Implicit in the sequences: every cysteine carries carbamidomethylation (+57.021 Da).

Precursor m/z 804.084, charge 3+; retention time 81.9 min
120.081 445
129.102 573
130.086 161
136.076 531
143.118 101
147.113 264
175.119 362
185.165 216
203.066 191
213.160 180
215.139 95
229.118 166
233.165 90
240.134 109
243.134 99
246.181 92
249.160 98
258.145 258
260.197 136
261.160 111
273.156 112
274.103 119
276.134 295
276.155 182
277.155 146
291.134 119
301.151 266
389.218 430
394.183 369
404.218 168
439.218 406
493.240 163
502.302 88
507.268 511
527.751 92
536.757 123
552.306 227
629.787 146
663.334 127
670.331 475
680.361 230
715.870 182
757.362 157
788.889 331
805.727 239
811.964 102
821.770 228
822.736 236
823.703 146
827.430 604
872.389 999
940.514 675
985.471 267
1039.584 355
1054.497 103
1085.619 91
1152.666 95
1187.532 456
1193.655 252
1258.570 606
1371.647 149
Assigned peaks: y1 +K = 147.113; y2 +E = 276.155; y3 +Y = 439.218; y4 +L = 552.306; y5 +Q = 680.361; y6 +F = 827.430; y7 +I = 940.514; y8 +V = 1039.584; y9 +L = 1152.666; b3 +[+43.0058]-VNH = 394.183; b4 +L = 507.268; b5 +Y = 670.331; b6 +S = 757.362; b7 +D = 872.389; b8 +L = 985.471; b8^2 = 493.240; b9^2 +S = 536.757; b10 +D = 1187.532; b11 +A = 1258.570; b11^2 = 629.787; b12 +L = 1371.647; y1-H2O = 129.102; y1-NH3 = 130.086; y2-H2O = 258.145; y5-NH3 = 663.334; b9-H2O = 1054.497; b9-H2O^2 = 527.751; internal-LV-CO = 185.165; internal-SD = 203.066; internal-LV = 213.160; internal-DL = 229.118; internal-IF-CO = 233.165; internal-LY-CO = 249.160; internal-IF = 261.160; internal-SDA = 274.103; internal-FQ = 276.134; internal-LY = 277.155; internal-IFQ = 389.218; internal-IFQL = 502.302; imm F = 120.081; imm Y = 136.076
Suggested sequence: [+43.0058]-VNHLYSDLSDALVIFQLYEK, 0.99
Mods: carbamylation on the N-terminus | Molecular formula: C111H168N26O34 | Explained intensity: 77% | Bond coverage: 17 of 19 | Protein: Plastin-2 (LCP1, P13796) | Order not shown by the fragments: V1-H3

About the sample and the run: The sample material stems from Homo sapiens. Conditions of this sample: clinical group: histologically normal; time: adult; material: natural killer cells; extract: basic reversed-phase peptide fractionation; method: basic reversed-phase fractionation, LTQ Orbitrap Elite; fraction: 09. The protease used was trypsin. The spectra were recorded with HCD fragmentation.